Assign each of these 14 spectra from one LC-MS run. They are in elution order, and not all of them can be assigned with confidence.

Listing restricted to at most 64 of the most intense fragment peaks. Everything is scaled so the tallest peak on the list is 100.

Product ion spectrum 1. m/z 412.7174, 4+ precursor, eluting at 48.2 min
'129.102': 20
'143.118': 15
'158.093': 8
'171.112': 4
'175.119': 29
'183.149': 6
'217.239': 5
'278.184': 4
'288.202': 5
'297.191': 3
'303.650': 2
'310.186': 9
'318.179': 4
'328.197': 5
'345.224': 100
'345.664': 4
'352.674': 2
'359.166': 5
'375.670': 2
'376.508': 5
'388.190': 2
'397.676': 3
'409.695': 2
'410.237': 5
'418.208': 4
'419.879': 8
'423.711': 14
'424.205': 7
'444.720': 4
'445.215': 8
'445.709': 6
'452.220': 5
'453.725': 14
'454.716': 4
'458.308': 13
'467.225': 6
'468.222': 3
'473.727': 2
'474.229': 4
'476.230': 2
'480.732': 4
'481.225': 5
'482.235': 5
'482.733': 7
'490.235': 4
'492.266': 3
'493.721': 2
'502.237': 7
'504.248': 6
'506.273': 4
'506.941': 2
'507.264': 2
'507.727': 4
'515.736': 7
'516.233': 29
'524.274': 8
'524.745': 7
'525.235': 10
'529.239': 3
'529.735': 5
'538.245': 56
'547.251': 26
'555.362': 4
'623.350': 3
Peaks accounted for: none made
Rank 1: no peptide assigned

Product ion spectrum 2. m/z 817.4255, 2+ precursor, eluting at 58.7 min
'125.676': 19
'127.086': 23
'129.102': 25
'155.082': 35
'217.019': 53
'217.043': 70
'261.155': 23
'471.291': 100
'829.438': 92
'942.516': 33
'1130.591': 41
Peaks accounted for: 261.155 [y3 +GGK] | 471.291 [y5 +PL] | 829.438 [y8 +TQQ(+0.98)] | 942.516 [y9 +I] | 1130.591 [y11 +ST] | 129.102 [y1-H2O] | 127.086 [internal GP-CO] | 155.082 [internal GP]
Rank 1: SVGPYSTITQQ(+0.98)PLGGK, probability 0.45 or SVGPYSTITQ(+0.98)QPLGGK, probability 0.40
Source protein: DNA-directed RNA polymerase subunit beta (rpoB, Q8DS46)

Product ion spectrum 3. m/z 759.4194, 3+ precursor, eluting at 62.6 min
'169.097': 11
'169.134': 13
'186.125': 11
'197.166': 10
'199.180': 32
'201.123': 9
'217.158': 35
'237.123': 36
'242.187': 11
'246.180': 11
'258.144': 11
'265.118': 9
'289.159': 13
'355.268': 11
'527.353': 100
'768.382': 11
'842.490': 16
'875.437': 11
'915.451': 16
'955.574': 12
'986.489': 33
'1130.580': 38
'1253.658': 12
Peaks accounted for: 246.180 [y2 +VK] | 527.353 [y5 +PAI] | 842.490 [y8 +TVD] | 955.574 [y9 +L] | 242.187 [b2 +KL] | 355.268 [b3 +I] | 768.382 [b14^2+] | 875.437 [b16^2+ +VD] | 169.134 [b3-H2O^2+] | 915.451 [b17-NH3^2+] | 169.097 [internal PA] | 201.123 [internal IS] | 237.123 [internal TY-CO] | 265.118 [internal TY]
Rank 1: KLISTYADEN(+0.98)GKLTVDPAIVK, probability 0.80 or KLISTYADENGKLTVDPAIVK as its M+1 isotope, probability 0.10
Source protein: Glutamine--fructose-6-phosphate aminotransferase [isomerizing] (glmS, A0AAX1K3J4)

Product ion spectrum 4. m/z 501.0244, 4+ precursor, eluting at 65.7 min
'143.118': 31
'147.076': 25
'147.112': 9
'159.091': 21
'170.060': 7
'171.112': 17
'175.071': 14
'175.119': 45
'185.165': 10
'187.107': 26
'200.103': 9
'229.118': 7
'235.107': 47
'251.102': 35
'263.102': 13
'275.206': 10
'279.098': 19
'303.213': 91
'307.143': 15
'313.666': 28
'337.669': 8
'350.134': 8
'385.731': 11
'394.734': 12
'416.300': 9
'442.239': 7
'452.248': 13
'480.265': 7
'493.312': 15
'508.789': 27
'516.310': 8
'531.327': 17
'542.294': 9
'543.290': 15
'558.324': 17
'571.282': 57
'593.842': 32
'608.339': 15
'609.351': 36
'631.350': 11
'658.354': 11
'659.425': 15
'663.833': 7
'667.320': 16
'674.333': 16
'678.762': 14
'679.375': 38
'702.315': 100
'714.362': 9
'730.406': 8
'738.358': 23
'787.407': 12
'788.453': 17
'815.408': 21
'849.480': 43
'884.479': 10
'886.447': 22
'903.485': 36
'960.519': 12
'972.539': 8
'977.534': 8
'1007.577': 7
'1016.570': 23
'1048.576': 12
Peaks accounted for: 147.112 [y1 +K] | 903.485 [y10] | 452.248 [y10^2+] | 1016.570 [y11 +I] | 508.789 [y11^2+] | 558.324 [y12^2+ +V] | 229.118 [b2 +DI] | 187.107 [y2-NH3]
Rank 1: DIENEVAIVISGANISGIGK as its M+2 isotope, probability 0.60

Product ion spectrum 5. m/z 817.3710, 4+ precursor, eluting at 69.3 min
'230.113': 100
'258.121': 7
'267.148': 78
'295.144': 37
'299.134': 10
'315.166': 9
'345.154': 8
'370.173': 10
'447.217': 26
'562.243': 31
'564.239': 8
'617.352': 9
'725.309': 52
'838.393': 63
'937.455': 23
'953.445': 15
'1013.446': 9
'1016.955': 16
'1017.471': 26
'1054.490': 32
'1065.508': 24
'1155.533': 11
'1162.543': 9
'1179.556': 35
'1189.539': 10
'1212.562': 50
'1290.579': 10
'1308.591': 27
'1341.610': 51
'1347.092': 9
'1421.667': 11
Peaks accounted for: 447.217 [y4] | 562.243 [y5 +D] | 725.309 [y6 +Y] | 838.393 [y7 +L] | 937.455 [y8 +V] | 1065.508 [y10 +GA] | 1179.556 [y11 +N] | 1308.591 [y12 +Q(+0.98)] | 1421.667 [y13 +L] | 1016.955 [y18^2+] | 1347.092 [y24^2+] | 230.113 [b2 +TQ] | 315.166 [y3-H2O] | 1162.543 [y11-NH3] | 1290.579 [y12-H2O] | 299.134 [b3-H2O] | 370.173 [b4-H2O] | 258.121 [internal AW] | 345.154 [internal SAW]
Rank 1: TQSAWNSDSEKPFDDHLQ(+0.98)NGAVLYDNEGK, probability 0.55 or TQSAWNSDSEKPFDDHLQN(+0.98)GAVLYDNEGK, probability 0.25 or TQSAWNSDSEKPFDDHLQNGAVLYDNEGK as its M+1 isotope, probability 0.05
Source protein: Glucosyltransferase-I (gtfB, P08987)

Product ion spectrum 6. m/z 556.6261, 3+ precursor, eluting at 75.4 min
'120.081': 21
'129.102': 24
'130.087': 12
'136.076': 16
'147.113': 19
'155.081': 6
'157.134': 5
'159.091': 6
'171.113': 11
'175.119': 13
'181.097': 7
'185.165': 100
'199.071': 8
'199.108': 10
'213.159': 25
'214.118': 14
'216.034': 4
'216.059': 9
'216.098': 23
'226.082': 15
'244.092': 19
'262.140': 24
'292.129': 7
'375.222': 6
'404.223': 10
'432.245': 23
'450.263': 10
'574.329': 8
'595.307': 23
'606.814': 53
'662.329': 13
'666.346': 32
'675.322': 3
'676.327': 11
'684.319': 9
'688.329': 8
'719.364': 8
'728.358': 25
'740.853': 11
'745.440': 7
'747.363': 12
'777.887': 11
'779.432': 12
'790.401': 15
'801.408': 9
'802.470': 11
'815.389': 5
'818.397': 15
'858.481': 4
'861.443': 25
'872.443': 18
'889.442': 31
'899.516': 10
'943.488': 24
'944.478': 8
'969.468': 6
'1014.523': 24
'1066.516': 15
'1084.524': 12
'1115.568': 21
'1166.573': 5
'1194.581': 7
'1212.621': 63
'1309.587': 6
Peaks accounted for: none made
Rank 1: unidentified

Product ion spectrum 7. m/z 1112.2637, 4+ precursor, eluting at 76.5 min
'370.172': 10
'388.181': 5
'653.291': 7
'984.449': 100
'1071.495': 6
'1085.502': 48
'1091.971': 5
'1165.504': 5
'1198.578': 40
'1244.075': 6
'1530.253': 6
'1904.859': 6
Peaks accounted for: 653.291 [y5] | 984.449 [y8 +PYA] | 1085.502 [y9 +T] | 1198.578 [y10 +L] | 1904.859 [y16] | 1244.075 [y22^2+] | 388.181 [b4] | 370.172 [b4-H2O] | 1091.971 [b19-H2O^2+]
Rank 1: TQSAWNSDSEKPFDDHLQNGAVLYDNEGKLTPYANSNYR as its M+1 isotope, probability 0.30 or TQSAWNSDSEKPFDDHLQN(+0.98)GAVLYDNEGKLTPYANSNYR, probability 0.20 or TQSAWN(+0.98)SDSEKPFDDHLQNGAVLYDNEGKLTPYANSNYR, probability 0.05

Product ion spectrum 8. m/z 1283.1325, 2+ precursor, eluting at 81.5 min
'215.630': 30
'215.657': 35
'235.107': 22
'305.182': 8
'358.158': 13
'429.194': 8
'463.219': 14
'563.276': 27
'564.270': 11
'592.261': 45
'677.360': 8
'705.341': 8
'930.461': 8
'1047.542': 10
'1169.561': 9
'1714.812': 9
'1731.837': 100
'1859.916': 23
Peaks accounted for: 305.182 [y3 +SAK] | 563.276 [y6 +GSN] | 1047.542 [y10] | 1731.837 [y16] | 1859.916 [y17 +K] | 930.461 [y17^2+] | 235.107 [b2 +YA] | 463.219 [b4 +VE] | 592.261 [b5 +E] | 705.341 [b6 +I] | 1714.812 [y16-NH3] | 564.270 [a5] | 358.158 [internal VEE]
Rank 1: YAVEEIKPEELTDEELLGSNSAK as its M+1 isotope, probability 0.90
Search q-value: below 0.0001 | Source protein: RNA polymerase sigma factor SigA (sigA, O33662)

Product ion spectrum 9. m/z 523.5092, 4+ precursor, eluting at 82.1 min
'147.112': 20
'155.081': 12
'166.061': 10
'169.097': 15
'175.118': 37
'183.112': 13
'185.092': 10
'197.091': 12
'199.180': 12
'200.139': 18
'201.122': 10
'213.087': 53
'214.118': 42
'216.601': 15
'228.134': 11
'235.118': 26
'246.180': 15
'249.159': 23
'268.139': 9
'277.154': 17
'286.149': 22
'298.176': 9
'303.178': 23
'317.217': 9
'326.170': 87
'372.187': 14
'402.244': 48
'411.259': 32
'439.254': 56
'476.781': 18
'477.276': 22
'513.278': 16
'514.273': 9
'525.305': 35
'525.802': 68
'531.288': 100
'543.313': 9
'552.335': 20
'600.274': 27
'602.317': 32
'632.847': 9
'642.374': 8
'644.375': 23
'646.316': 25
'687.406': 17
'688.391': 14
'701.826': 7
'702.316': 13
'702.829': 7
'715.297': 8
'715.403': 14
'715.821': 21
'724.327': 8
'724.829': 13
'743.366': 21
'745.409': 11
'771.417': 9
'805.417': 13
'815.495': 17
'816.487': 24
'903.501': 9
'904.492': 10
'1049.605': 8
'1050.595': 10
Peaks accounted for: 175.118 [y1 +R] | 303.178 [y2 +Q] | 402.244 [y3 +V] | 531.288 [y4 +E] | 644.375 [y5 +I] | 745.409 [y6 +T] | 214.118 [b2 +VN] | 600.274 [b11^2+] | 724.327 [b13^2+ +FT] | 286.149 [y2-NH3] | 513.278 [y4-H2O] | 197.091 [b2-NH3] | 715.821 [b13-NH3^2+] | 724.829 [b13^2+ 13C]
Rank 1: VNIIDTPGHVDFTIEVQR, carrying a calcium ion in place of two protons (+37.947 Da) at an undetermined site, probability 0.40

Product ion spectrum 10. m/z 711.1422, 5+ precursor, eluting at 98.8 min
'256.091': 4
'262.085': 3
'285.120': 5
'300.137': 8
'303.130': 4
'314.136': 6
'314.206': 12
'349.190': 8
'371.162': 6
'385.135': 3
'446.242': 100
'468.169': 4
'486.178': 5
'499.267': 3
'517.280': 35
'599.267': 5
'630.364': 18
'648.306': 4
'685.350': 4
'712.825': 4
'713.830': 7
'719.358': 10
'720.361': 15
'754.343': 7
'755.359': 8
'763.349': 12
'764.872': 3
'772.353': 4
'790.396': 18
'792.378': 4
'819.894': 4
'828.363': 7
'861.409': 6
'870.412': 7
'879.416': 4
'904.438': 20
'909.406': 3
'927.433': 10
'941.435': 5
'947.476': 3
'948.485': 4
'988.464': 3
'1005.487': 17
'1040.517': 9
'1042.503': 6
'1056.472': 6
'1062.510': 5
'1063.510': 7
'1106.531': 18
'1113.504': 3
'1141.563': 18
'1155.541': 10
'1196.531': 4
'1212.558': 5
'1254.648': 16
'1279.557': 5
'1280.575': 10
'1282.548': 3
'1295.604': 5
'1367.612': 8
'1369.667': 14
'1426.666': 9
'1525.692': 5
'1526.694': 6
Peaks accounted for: 349.190 [y3 +MAK] | 446.242 [y4 +P] | 517.280 [y5 +A] | 630.364 [y6 +L] | 904.438 [y8 +NC(+57.02)] | 1005.487 [y9 +T] | 1106.531 [y10 +T] | 1280.575 [y11 +C(+71.04)] | 1367.612 [y12 +S] | 1063.510 [y20^2+] | 314.206 [b3 +TIV] | 1042.503 [b9] | 1141.563 [b10 +V] | 1254.648 [b11 +L] | 1369.667 [b12 +D] | 879.416 [b16^2+] | 988.464 [y9-NH3] | 819.894 [b15-H2O^2+] | 870.412 [b16-H2O^2+] | 262.085 [internal SC(+71.04)] | 300.137 [internal APM] | 303.130 [internal SGAS]
Rank 1: TIVFNTNHDVLDGTETVISGASC(+71.04)TTNC(+57.02)LAPMAK, probability 0.75

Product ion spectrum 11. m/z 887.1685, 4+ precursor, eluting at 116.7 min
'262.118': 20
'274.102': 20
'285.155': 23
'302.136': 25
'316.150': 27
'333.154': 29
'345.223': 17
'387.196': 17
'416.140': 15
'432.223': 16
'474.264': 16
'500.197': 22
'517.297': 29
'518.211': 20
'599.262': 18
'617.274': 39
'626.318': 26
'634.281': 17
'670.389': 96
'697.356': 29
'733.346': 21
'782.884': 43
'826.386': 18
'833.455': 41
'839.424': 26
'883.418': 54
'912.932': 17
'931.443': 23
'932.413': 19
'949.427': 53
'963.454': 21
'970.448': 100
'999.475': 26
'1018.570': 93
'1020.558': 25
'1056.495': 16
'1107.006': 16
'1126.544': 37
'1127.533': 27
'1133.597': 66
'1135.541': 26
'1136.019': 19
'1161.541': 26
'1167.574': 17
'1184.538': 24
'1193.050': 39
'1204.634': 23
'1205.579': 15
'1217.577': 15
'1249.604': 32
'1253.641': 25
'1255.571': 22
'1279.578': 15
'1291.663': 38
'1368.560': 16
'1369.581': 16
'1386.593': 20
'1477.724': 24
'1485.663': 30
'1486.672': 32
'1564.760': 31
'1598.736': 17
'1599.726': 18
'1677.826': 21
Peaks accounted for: 345.223 [y3 +AVR] | 474.264 [y4 +E] | 670.389 [y6 +PV] | 833.455 [y7 +Y] | 1018.570 [y9 +GK] | 1133.597 [y10 +N(+0.98)] | 1204.634 [y11 +A] | 1291.663 [y12 +S] | 1477.724 [y14 +GE] | 1564.760 [y15 +S] | 782.884 [y15^2+] | 1677.826 [y16 +L] | 839.424 [y16^2+] | 912.932 [y17^2+ +M(+15.99)] | 963.454 [y18^2+ +T] | 1056.495 [y20^2+ +DA] | 1107.006 [y21^2+ +T] | 1135.541 [y22^2+ +G] | 1193.050 [y23^2+ +D] | 1249.604 [y24^2+ +I] | 316.150 [b3 +SEV] | 518.211 [b5 +SD] | 617.274 [b6 +V] | 949.427 [b9 +FNA] | 1126.544 [y22-H2O^2+] | 1184.538 [y23-NH3^2+] | 500.197 [b5-H2O] | 599.262 [b6-H2O] | 932.413 [b9-NH3] | 262.118 [internal FN] | 274.102 [internal DGT] | 285.155 [internal NAV] | 302.136 [internal VSD] | 333.154 [internal FNA] | 432.223 [internal VFNA]
Rank 1: SEVSDVFNAVIDGTDATM(+15.99)LSGESAN(+0.98)GKYPVEAVR, probability 0.99
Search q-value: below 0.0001 | Source protein: Pyruvate kinase (pyk, A0AAX1K3G1)

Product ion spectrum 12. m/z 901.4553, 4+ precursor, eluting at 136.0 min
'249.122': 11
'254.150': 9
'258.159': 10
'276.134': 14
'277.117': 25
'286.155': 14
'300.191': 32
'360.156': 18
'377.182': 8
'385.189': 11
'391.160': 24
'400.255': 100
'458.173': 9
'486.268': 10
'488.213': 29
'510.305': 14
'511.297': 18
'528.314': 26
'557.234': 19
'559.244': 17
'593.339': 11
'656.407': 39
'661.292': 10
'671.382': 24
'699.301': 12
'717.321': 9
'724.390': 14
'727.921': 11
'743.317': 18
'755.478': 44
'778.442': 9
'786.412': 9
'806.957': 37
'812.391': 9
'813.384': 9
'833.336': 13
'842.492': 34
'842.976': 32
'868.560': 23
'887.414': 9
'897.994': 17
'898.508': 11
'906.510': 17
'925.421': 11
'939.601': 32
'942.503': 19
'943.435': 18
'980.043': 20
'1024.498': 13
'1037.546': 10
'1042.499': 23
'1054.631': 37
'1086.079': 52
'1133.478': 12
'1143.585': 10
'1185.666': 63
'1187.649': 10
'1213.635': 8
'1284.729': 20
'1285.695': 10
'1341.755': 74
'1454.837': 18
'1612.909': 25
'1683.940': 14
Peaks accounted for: 400.255 [y4] | 528.314 [y5 +Q] | 656.407 [y6 +K] | 755.478 [y7 +V] | 868.560 [y8 +I] | 939.601 [y9 +A] | 1054.631 [y10 +D] | 1185.666 [y11 +M] | 593.339 [y11^2+] | 1284.729 [y12 +V] | 1341.755 [y13 +G] | 671.382 [y13^2+] | 1454.837 [y14 +I] | 727.921 [y14^2+] | 778.442 [y15^2+ +T] | 1612.909 [y16 +G] | 806.957 [y16^2+] | 1683.940 [y17 +A] | 906.510 [y18^2+ +Q] | 980.043 [y19^2+ +F] | 1037.546 [y20^2+ +D] | 1086.079 [y21^2+ +P] | 724.390 [y21^3+] | 300.191 [b3 +TVV] | 486.268 [b4 +W] | 943.435 [b9] | 1042.499 [b10 +V] | 897.994 [y18-NH3^2+] | 925.421 [b9-H2O] | 1024.498 [b10-H2O] | 249.122 [internal FE-CO] | 254.150 [internal PGV] | 258.159 [internal VW-CO] | 276.134 [internal FQ] | 277.117 [internal FE] | 286.155 [internal VW] | 360.156 [internal PDF] | 385.189 [internal PMGV] | 391.160 [internal FEN] | 488.213 [internal FENP]
Rank 1: TVVWN(+0.98)GPMGVFENPDFQAGTIGVMDAIVKQPGVK, probability 0.90
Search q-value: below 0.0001 | Source protein: Phosphoglycerate kinase (pgk, Q8DVV2)

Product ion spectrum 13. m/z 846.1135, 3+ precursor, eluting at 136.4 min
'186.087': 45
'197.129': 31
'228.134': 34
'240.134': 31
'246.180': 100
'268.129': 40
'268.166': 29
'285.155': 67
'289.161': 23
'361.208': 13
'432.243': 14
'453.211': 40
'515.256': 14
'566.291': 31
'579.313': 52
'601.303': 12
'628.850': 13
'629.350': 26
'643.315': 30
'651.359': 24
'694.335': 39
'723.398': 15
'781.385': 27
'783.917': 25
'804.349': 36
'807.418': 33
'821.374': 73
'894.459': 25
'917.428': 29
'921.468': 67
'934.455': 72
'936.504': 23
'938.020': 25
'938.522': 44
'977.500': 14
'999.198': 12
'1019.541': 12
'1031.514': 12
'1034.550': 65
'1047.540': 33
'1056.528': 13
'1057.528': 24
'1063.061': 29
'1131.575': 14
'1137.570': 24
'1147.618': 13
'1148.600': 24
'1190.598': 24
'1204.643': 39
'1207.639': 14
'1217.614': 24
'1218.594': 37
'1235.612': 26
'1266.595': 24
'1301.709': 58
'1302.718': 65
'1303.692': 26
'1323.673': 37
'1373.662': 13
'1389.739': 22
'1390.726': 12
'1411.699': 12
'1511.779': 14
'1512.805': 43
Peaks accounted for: 246.180 [y2 +VK] | 361.208 [y3 +D] | 432.243 [y4 +A] | 579.313 [y5 +F] | 694.335 [y6 +D] | 807.418 [y7 +L] | 921.468 [y8 +N] | 1034.550 [y9 +I] | 1147.618 [y10 +L] | 1204.643 [y11 +G] | 1301.709 [y12 +P] | 651.359 [y12^2+] | 977.500 [y18^2+] | 186.087 [b2 +QG] | 285.155 [b3 +V] | 821.374 [b8] | 934.455 [b9 +L] | 1047.540 [b10 +I] | 1148.600 [b11 +T] | 1235.612 [b12 +S] | 268.129 [b3-NH3] | 453.211 [b5-NH3] | 566.291 [b6-NH3] | 804.349 [b8-NH3] | 917.428 [b9-NH3] | 1131.575 [b11-NH3] | 1217.614 [b12-H2O] | 1218.594 [b12-NH3] | 1019.541 [a10] | 228.134 [internal VQ] | 268.166 [internal PGL] | 1302.718 [y12 13C]
Rank 1: QGVQGITDLITSPGLINLDFADVK plus a sodium ion in place of a proton (+21.982 Da), site not determined, probability 0.90
Source protein: Cell division protein FtsZ (ftsZ, A0AAX1K0U4)

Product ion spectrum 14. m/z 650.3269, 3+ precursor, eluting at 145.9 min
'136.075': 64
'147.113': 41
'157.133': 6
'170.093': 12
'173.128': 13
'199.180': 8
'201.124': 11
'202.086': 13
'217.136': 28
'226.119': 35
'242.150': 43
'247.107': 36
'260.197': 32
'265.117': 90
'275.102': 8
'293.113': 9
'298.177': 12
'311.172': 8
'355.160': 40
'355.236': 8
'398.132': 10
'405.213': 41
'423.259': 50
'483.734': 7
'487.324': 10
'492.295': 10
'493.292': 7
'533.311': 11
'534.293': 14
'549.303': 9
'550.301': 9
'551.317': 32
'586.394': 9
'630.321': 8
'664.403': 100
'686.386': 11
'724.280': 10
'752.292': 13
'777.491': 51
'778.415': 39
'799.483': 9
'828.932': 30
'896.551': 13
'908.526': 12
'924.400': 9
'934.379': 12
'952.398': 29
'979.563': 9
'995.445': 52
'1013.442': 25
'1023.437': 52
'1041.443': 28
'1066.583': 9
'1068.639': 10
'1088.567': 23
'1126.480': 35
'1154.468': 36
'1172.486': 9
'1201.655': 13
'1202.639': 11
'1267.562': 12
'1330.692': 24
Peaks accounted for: 147.113 [y1 +K] | 260.197 [y2 +L] | 423.259 [y3 +Y] | 551.317 [y4 +Q] | 664.403 [y5 +L] | 777.491 [y6 +I] | 908.526 [y7 +M] | 979.563 [y8 +A] | 1066.583 [y9 +S] | 1330.692 [y11 +E(+21.98)I] | 778.415 [y13^2+ +PQ] | 828.932 [y14^2+ +T] | 293.113 [b2 +EY] | 1041.443 [b9] | 1172.486 [b10 +M] | 533.311 [y4-H2O] | 534.293 [y4-NH3] | 275.102 [b2-H2O] | 752.292 [b6-H2O] | 952.398 [b8-H2O] | 1023.437 [b9-H2O] | 1154.468 [b10-H2O] | 1267.562 [b11-H2O] | 265.117 [a2] | 173.128 [internal IS-CO] | 201.124 [internal IS] | 226.119 [internal PQ] | 242.150 [internal LQ] | 355.236 [internal ILQ] | 405.213 [internal LQY] | 136.075 [Y immonium]
Rank 1: EYTPQEISAMILQYLK plus a sodium ion in place of a proton (+21.982 Da), site not determined, probability 0.90
Source protein: Chaperone protein DnaK (dnaK, O06942)

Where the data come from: Sample organism: Streptococcus mutans serotype C. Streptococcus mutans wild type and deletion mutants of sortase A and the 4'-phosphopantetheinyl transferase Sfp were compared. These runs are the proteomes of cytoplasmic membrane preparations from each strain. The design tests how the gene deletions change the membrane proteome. Bligh and Dyer protein extraction, trypsin/Lys-C digestion, nanoLC on C18 with a 260 min gradient, Q Exactive HF Orbitrap, label-free, data-dependent acquisition. Conditions of this sample: material: cytoplasmic membrane; medium: Terleckyj defined medium; genotype: srtA deletion. The digest was prepared with trypsin. Note that the instrument was Q Exactive HF.